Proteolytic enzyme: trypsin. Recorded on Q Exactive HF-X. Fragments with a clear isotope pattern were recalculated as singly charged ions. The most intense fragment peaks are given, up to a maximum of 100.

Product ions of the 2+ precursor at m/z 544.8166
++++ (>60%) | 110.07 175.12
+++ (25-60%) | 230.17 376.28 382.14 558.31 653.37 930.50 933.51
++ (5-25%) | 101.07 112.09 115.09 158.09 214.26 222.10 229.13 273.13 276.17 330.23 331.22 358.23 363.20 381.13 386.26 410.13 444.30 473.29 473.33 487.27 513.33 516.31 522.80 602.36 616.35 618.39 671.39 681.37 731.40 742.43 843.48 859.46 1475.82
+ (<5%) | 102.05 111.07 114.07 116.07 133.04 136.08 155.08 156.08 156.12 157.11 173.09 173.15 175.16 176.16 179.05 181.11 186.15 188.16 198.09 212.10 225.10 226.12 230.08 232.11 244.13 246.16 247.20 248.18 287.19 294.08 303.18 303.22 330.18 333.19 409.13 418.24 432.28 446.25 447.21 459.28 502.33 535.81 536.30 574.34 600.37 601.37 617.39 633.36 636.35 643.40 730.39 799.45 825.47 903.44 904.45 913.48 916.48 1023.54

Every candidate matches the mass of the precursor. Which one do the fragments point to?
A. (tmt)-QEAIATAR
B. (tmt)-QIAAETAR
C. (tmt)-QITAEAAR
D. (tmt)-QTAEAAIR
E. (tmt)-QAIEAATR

(tmt)-QEAIATAR (A).

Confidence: 0.99
Peak identities:
175.12  y1
246.16  y2
418.24  y4
602.36  y6
731.40  y7
358.23  b1
487.27  b2
558.31  b3
671.39  b4
742.43  b5
843.48  b6
157.11  y1-H2O
158.09  y1-NH3
229.13  y2-NH3
330.18  y3-NH3
825.47  b6-H2O
330.23  a1
459.28  a2
643.40  a4
535.81  precursor-H2O^2
536.30  precursor-NH3^2
226.12  int. ATA-H2O
244.13  int. ATA
101.07  immonium Q
102.05  immonium E
112.09  immonium R-NH3
230.17  intact tag